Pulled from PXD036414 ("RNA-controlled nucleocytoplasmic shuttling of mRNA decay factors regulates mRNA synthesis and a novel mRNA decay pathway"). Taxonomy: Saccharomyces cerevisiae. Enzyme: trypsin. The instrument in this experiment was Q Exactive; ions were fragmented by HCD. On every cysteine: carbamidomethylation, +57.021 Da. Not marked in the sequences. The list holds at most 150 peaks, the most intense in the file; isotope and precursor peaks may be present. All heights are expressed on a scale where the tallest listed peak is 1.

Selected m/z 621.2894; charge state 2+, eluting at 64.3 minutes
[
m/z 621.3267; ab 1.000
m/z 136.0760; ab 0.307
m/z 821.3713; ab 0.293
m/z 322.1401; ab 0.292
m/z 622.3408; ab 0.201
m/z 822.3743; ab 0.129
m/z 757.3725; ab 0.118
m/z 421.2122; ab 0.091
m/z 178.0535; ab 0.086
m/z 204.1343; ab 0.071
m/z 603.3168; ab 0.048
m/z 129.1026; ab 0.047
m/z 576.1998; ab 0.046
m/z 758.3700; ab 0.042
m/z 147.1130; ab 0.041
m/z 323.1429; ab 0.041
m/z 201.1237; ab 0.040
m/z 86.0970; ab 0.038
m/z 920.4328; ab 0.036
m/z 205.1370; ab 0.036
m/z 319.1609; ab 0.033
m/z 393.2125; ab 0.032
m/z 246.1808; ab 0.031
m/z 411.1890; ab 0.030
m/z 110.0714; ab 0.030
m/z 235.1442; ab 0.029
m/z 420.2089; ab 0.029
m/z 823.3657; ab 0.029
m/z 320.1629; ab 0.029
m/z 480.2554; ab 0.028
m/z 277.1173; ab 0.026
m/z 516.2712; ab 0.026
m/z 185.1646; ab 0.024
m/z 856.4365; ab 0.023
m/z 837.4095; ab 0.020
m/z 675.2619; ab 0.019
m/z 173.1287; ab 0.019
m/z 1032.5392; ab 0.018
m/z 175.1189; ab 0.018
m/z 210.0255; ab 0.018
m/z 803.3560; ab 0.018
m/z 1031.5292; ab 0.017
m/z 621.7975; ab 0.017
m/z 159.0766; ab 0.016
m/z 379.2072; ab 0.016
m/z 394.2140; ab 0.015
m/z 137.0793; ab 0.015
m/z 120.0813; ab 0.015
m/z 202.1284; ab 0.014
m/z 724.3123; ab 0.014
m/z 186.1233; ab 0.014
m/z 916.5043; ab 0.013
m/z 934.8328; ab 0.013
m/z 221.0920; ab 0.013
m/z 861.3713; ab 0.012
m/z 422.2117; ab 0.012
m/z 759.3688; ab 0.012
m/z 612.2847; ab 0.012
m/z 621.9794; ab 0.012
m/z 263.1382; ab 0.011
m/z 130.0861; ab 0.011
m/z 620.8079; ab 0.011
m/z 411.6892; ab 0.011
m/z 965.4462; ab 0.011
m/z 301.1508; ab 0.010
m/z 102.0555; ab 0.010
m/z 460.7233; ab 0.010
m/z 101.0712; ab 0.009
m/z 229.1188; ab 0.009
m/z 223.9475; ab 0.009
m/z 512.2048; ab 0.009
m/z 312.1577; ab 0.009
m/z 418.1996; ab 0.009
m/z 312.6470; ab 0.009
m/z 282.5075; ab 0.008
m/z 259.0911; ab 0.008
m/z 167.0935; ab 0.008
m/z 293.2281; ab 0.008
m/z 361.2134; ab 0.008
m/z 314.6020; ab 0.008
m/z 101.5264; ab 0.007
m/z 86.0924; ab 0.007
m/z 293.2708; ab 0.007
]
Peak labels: 147.11 (y1 +K) | 246.18 (y2 +V) | 724.31 (y6) | 821.37 (y7 +P) | 411.19 (y7 2+) | 920.43 (y8 +V) | 460.72 (y8 2+) | 159.08 (b2 +TG) | 322.14 (b3 +Y) | 421.21 (b4 +V) | 129.10 (y1-H2O) | 130.09 (y1-NH3) | 757.37 (y7-CH4SO) | 803.36 (y7-H2O) | 856.44 (y8-CH4SO) | 393.21 (a4) | 612.28 (precursor-H2O 2+) | 221.09 (int GY) | 235.14 (int YV-CO) | 263.14 (int YV) | 320.16 (int GYV) | 576.20 (int PTM(+15.99)DD) | 675.26 (int PTM(+15.99)DDV) | 136.08 (Y immonium) | 137.08 (Y immonium 13C) | 323.14 (b3 13C) | 394.21 (a4 13C) | 411.69 (y7 2+ 13C) | 422.21 (b4 13C) | 758.37 (y7-CH4SO 13C) | 759.37 (y7-CH4SO 13C2) | 822.37 (y7 13C)
Top candidate: TGYVPTM(+15.99)DDVK, 0.99
Share of listed intensity explained: 46%; Cleavages seen: 6 of 10; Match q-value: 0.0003